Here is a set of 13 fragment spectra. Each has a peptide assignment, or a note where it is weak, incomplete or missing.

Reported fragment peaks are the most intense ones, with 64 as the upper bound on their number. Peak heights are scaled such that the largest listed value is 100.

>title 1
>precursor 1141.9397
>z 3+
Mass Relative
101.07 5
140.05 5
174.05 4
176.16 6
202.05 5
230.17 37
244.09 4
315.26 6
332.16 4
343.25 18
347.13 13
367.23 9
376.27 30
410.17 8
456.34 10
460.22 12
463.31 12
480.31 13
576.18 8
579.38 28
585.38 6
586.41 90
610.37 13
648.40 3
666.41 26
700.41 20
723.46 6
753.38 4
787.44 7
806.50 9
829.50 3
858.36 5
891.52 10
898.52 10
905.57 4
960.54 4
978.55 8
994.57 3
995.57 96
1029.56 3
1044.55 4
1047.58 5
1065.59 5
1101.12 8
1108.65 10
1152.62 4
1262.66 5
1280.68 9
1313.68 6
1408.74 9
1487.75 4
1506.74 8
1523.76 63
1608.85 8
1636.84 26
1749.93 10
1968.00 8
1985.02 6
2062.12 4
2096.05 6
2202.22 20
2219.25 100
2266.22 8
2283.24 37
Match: (tmt)-LIEDSINNNAVMIFSK(tmt)SFC(cam)PFC(cam)K(tmt) as its M+2 isotope
Est. probability: 0.80
Not ruled out: none in contention
Observed mass: 3422.797 Da (M+2 peak)
Assigned peaks:
376.27: y1
343.25: b1
456.34: b2
585.38: b3
700.41: b4
787.44: b5
1313.68: b10
1523.76: b22++
315.26: a1
230.17: whole tag

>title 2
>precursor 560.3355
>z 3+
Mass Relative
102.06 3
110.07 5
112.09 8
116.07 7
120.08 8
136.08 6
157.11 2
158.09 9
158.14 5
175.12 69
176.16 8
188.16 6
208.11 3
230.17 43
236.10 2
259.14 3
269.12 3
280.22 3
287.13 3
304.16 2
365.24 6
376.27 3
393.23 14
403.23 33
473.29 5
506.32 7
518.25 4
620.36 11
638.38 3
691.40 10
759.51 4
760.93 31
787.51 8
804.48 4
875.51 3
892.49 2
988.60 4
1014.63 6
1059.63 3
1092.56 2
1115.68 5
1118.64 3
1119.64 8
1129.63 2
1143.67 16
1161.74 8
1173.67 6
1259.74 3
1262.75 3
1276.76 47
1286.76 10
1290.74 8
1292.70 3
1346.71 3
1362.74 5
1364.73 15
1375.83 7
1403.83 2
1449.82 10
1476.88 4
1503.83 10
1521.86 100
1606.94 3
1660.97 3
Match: (tmt)-K(tmt)AELNEFLTR
Est. probability: 0.99
Not ruled out: none in contention
Bond coverage: 7 of 9
Observed mass: 1677.985 Da
Assigned peaks:
175.12: y1
892.49: y7
1092.56: y9
787.51: b3
1014.63: b5
1143.67: b6
1290.74: b7
1403.83: b8
157.11: y1-H2O
158.09: y1-NH3
259.14: y2-NH3
759.51: a3
1115.68: a6
1262.75: a7
1375.83: a8
102.06: imm. E
112.09: imm. R-NH3
120.08: imm. F
230.17: whole tag

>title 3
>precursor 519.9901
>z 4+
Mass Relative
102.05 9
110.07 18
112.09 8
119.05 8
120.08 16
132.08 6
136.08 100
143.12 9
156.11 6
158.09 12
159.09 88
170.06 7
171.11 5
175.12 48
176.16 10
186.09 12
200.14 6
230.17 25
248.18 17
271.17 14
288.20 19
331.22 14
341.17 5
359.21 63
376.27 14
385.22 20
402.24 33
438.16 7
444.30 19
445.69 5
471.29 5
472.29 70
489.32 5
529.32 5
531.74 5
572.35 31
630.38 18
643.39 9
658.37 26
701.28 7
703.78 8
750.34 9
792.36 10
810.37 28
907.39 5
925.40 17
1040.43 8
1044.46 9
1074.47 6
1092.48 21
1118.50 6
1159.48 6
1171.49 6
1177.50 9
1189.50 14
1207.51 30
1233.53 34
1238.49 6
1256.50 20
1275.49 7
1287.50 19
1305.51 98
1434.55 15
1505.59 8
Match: (tmt)-ELWYSEDDEAVANLR with a calcium ion in place of two protons (+37.947 Da) (unlocalised)
Est. probability: 0.90
Not ruled out: none in contention
Observed mass: 2075.931 Da
Assigned peaks:
175.12: y1
288.20: y2
402.24: y3
572.35: y5
643.39: y6
925.40: y8
1040.43: y9
1256.50: y11
359.21: b1
472.29: b2
658.37: b3
1305.51: b8
1434.55: b9
1505.59: b10
158.09: y1-NH3
271.17: y2-NH3
385.22: y3-NH3
907.39: y8-H2O
1238.49: y11-H2O
701.28: y12-H2O++
1287.50: b8-H2O
331.22: a1
444.30: a2
630.38: a3
143.12: int(AV-CO)
171.11: int(AV)
186.09: int(AN)
102.05: imm. E
112.09: imm. R-NH3
136.08: imm. Y
159.09: imm. W
230.17: whole tag

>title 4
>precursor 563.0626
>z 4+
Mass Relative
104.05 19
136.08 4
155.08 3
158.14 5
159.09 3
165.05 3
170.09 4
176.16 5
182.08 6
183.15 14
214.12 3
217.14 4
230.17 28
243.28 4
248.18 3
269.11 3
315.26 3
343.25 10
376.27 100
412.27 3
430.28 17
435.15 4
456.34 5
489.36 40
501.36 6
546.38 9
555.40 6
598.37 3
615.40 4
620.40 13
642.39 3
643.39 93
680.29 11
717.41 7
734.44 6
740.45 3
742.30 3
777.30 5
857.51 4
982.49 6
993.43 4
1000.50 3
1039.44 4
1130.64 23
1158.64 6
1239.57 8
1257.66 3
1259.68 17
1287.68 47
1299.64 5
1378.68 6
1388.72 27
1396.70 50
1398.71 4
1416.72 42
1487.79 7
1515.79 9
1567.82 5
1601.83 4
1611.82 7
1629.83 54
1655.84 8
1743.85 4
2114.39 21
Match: (tmt)-LSVNPIPGIEEVNMIK(tmt) + a calcium ion in place of two protons (+37.947 Da) (site open)
Est. probability: 0.90
Not ruled out: none in contention
Observed mass: 2248.221 Da
Assigned peaks:
376.27: y1
489.36: y2
620.40: y3
734.44: y4
1299.64: y9
1396.70: y10
343.25: b1
430.28: b2
643.39: b4
740.45: b5
1287.68: b10
1416.72: b11
1515.79: b12
1629.83: b13
717.41: y4-NH3
1378.68: y10-H2O
412.27: b2-H2O
1398.71: b11-H2O
1611.82: b13-H2O
1743.85: b14-NH3
315.26: a1
501.36: a3
615.40: a4
1259.68: a10
1388.72: a11
1487.79: a12
1601.83: a13
155.08: int(PG)
214.12: int(VN)
435.15: int(PGIE(ca))
104.05: imm. M
230.17: whole tag

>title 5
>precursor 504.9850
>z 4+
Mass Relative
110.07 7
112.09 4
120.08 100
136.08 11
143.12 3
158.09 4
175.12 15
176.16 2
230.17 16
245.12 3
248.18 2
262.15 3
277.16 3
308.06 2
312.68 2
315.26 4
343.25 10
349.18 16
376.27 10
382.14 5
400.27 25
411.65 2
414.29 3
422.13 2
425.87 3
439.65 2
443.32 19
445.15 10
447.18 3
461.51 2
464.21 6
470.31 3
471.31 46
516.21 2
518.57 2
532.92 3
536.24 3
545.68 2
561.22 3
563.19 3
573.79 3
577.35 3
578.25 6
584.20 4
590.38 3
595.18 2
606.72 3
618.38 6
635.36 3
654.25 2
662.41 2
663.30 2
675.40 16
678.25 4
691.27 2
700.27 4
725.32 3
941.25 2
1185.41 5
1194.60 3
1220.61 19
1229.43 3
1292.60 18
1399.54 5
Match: (tmt)-LGAFGITSYDFNDSSR, carrying a calcium ion in place of two protons (+37.947 Da) at an undetermined site
Est. probability: 0.90
Not ruled out: none in contention
Observed mass: 2015.911 Da
Assigned peaks:
175.12: y1
262.15: y2
349.18: y3
464.21: y4
578.25: y5
725.32: y6
439.65: y7++
1229.43: y10
1399.54: y12
700.27: y12++
343.25: b1
400.27: b2
471.31: b3
618.38: b4
675.40: b5
1292.60: b10
158.09: y1-NH3
245.12: y2-NH3
447.18: y4-NH3
561.22: y5-NH3
691.27: y12-H2O++
315.26: a1
443.32: a3
590.38: a4
112.09: imm. R-NH3
120.08: imm. F
136.08: imm. Y
230.17: whole tag

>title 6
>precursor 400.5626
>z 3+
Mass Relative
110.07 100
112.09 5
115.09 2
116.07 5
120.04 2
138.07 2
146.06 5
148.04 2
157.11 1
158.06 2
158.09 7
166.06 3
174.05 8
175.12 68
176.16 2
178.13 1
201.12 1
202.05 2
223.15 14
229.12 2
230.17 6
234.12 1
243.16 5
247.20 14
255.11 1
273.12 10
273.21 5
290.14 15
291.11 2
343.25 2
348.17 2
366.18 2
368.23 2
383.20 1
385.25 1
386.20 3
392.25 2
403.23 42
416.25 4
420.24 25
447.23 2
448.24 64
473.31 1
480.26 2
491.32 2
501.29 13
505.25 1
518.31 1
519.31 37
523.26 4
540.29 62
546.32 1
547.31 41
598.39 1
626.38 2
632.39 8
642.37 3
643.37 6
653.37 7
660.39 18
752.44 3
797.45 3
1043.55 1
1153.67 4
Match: (tmt)-W(diox)VIHIDR
Est. probability: 0.90
Not ruled out: none in contention
Bond coverage: 6 of 6
Observed mass: 1198.666 Da
Assigned peaks:
175.12: y1
290.14: y2
403.23: y3
540.29: y4
653.37: y5
752.44: y6
448.24: b1
547.31: b2
660.39: b3
797.45: b4
157.11: y1-H2O
158.09: y1-NH3
273.12: y2-NH3
386.20: y3-NH3
523.26: y4-NH3
420.24: a1
519.31: a2
632.39: a3
201.12: int(ID-CO)
229.12: int(ID)
366.18: int(HID)
110.07: imm. H
112.09: imm. R-NH3
230.17: whole tag

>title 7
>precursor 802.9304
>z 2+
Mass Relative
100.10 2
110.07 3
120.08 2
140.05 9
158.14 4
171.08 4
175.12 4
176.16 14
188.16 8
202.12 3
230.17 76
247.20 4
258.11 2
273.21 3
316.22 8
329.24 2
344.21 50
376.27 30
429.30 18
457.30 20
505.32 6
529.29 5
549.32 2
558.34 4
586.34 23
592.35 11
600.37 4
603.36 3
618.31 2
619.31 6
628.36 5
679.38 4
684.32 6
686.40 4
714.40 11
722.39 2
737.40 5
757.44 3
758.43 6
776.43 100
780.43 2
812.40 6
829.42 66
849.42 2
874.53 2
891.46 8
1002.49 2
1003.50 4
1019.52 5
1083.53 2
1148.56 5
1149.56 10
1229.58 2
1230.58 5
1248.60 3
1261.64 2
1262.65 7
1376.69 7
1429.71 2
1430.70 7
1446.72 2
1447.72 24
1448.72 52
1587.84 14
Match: (tmt)-NIEQDPSSEK(tmt)
Est. probability: 0.75
Not ruled out: none in contention
Observed mass: 1603.846 Da
Assigned peaks:
376.27: y1
505.32: y2
592.35: y3
679.38: y4
776.43: y5
891.46: y6
1019.52: y7
1148.56: y8
1261.64: y9
344.21: b1
457.30: b2
586.34: b3
714.40: b4
829.42: b5
1229.58: b9
758.43: y5-H2O
1002.49: y7-NH3
812.40: b5-NH3
316.22: a1
429.30: a2
558.34: a3
686.40: a4
258.11: int(EQ)
230.17: whole tag

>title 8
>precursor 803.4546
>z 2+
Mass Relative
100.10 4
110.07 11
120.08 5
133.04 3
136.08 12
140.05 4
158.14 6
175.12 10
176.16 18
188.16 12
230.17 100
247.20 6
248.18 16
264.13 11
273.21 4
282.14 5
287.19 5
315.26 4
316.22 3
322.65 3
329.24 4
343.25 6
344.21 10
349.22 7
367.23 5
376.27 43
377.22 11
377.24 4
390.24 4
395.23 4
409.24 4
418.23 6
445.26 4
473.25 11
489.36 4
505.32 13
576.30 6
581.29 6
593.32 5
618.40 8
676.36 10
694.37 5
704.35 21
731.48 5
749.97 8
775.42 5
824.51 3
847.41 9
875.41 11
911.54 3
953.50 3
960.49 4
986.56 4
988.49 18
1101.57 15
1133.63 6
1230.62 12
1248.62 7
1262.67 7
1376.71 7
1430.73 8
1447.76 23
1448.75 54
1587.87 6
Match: (tmt)-GMYLSATYIK(tmt) as its M+1 isotope
Est. probability: 0.90
Not ruled out: none in contention
Bond coverage: 8 of 9
Observed mass: 1604.895 Da (M+1 peak)
Assigned peaks:
376.27: y1
489.36: y2
824.51: y5
911.54: y6
287.19: b1
418.23: b2
581.29: b3
694.37: b4
953.50: b7
676.36: b4-H2O
390.24: a2
136.08: imm. Y
230.17: whole tag

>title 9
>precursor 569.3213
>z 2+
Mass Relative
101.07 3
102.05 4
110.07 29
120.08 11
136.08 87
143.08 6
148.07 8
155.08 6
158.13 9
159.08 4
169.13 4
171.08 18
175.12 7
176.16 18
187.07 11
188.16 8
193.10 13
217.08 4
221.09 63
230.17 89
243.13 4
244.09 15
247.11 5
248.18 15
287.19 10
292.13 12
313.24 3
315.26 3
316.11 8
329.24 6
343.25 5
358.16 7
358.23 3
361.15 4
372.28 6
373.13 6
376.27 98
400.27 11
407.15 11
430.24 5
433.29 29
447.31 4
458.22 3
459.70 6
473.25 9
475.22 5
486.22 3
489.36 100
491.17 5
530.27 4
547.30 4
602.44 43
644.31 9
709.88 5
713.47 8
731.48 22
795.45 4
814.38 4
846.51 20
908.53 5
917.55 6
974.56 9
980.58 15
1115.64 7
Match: YGADELLK(tmt)
Est. probability: 0.99
Not ruled out: none in contention
Bond coverage: 7 of 7
Observed mass: 1136.628 Da
Assigned peaks:
376.27: y1
489.36: y2
602.44: y3
731.48: y4
846.51: y5
917.55: y6
974.56: y7
221.09: b2
292.13: b3
407.15: b4
713.47: y4-H2O
193.10: a2
159.08: int(AD-CO)
187.07: int(AD)
243.13: int(EL)
244.09: int(GAD)
316.11: int(ADE)
358.16: int(DEL)
373.13: int(GADE)
102.05: imm. E
136.08: imm. Y
230.17: whole tag

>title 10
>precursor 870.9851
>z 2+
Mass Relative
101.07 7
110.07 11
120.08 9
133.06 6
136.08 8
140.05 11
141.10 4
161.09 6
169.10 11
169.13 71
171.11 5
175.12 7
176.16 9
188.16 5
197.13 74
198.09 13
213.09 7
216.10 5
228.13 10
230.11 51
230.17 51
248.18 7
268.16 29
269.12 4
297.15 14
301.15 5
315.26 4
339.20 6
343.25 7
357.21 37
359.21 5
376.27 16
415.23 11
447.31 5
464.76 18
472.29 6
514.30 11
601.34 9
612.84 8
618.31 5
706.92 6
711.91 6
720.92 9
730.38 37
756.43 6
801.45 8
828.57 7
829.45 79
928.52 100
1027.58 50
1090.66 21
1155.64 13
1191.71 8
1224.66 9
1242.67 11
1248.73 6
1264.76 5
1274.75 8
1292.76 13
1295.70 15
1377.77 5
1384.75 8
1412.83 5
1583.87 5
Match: (tmt)-IEEEVVVQSAAPVAA
Est. probability: 0.99
Not ruled out: none in contention
Bond coverage: 11 of 14
Observed mass: 1739.956 Da
Assigned peaks:
161.09: y2
357.21: y4
343.25: b1
472.29: b2
601.34: b3
730.38: b4
829.45: b5
928.52: b6
1027.58: b7
1155.64: b8
1242.67: b9
1384.75: b11
339.20: y4-H2O
1224.66: b9-H2O
1295.70: b10-H2O
315.26: a1
801.45: a5
230.11: int(SAA)
268.16: int(APV)
101.07: imm. Q
230.17: whole tag

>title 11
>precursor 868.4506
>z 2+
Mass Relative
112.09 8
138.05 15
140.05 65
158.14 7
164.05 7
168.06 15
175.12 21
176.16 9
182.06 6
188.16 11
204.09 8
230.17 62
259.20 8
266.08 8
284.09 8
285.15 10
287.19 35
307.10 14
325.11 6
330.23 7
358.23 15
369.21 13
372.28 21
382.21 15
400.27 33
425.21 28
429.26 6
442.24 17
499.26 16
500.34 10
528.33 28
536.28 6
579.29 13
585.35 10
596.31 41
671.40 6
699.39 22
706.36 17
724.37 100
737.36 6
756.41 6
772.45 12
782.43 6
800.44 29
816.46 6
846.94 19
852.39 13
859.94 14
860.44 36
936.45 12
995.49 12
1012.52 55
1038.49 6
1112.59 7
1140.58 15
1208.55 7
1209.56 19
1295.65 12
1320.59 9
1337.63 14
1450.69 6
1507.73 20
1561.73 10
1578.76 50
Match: (tmt)-GLQGNTPDQPGPP(ox)GR
Est. probability: 0.70
Not ruled out: none in contention
Observed mass: 1734.887 Da
Assigned peaks:
175.12: y1
442.24: y4
499.26: y5
596.31: y6
724.37: y7
936.45: y9
1208.55: y12
287.19: b1
400.27: b2
528.33: b3
585.35: b4
699.39: b5
800.44: b6
1012.52: b8
1140.58: b9
425.21: y4-NH3
579.29: y6-NH3
782.43: b6-H2O
995.49: b8-NH3
259.20: a1
372.28: a2
500.34: a3
671.40: a5
772.45: a6
1112.59: a9
859.94: prec-NH3++
112.09: imm. R-NH3
230.17: whole tag

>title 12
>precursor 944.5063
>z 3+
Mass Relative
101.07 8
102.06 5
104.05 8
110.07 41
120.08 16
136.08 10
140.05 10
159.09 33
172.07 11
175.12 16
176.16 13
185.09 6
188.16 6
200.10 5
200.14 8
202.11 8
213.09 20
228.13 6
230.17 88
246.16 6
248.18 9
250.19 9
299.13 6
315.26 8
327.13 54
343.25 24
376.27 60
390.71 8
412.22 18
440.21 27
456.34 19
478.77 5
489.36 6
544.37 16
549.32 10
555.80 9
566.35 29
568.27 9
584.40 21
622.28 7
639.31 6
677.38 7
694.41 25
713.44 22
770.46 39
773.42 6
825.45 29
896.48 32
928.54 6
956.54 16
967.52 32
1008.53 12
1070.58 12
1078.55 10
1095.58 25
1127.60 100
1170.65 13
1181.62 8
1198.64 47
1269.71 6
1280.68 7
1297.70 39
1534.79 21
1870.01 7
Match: (tmt)-LIQEGWNGAVPDNIQAAMQW(kyn)K(tmt)
Est. probability: 0.90
Not ruled out: none in contention
Bond coverage: 17 of 20
Observed mass: 2830.497 Da
Assigned peaks:
376.27: y1
566.35: y2
694.41: y3
825.45: y4
896.48: y5
967.52: y6
1095.58: y7
1534.79: y11
343.25: b1
456.34: b2
584.40: b3
713.44: b4
770.46: b5
956.54: b6
1070.58: b7
1127.60: b8
1198.64: b9
1297.70: b10
549.32: y2-NH3
677.38: y3-NH3
1078.55: y7-NH3
1181.62: b9-NH3
1280.68: b10-NH3
315.26: a1
928.54: a6
1170.65: a9
1269.71: a10
172.07: int(NG)
185.09: int(PD-CO)
200.10: int(QA)
200.14: int(NI-CO)
213.09: int(PD)
228.13: int(NI)
327.13: int(PDN)
440.21: int(PDNI)
568.27: int(PDNIQ)
639.31: int(PDNIQA)
101.07: imm. Q
102.06: imm. E
104.05: imm. M
159.09: imm. W
230.17: whole tag

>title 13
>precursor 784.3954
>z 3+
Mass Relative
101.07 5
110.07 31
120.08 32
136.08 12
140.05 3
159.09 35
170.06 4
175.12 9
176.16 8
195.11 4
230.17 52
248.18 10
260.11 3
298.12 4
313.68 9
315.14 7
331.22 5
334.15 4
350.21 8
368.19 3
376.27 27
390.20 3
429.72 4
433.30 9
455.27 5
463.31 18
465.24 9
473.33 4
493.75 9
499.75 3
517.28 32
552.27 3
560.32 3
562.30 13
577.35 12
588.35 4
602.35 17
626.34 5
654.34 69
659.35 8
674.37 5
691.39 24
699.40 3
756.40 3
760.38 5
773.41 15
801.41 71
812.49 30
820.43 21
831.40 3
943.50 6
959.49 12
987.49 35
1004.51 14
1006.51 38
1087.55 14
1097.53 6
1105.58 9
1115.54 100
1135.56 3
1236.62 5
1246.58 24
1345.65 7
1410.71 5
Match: (tmt)-TADHFWQMVWENNSK(tmt)
Est. probability: 0.99
Not ruled out: none in contention
Bond coverage: 13 of 14
Observed mass: 2350.164 Da
Assigned peaks:
376.27: y1
463.31: y2
577.35: y3
691.39: y4
820.43: y5
1006.51: y6
1105.58: y7
1236.62: y8
331.22: b1
517.28: b3
654.34: b4
801.41: b5
987.49: b6
1115.54: b7
1246.58: b8
1345.65: b9
560.32: y3-NH3
674.37: y4-NH3
1097.53: b7-H2O
626.34: a4
773.41: a5
959.49: a6
1087.55: a7
260.11: int(QM)
315.14: int(WQ)
334.15: int(FW)
101.07: imm. Q
110.07: imm. H
120.08: imm. F
159.09: imm. W
230.17: whole tag

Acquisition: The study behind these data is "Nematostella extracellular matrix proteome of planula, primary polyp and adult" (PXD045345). Taxonomy: Nematostella vectensis. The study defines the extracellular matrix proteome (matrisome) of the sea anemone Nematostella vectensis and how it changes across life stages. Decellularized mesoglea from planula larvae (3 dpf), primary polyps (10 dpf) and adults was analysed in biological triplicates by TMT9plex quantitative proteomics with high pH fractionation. The digest was prepared with trypsin. Source instrument: Q Exactive.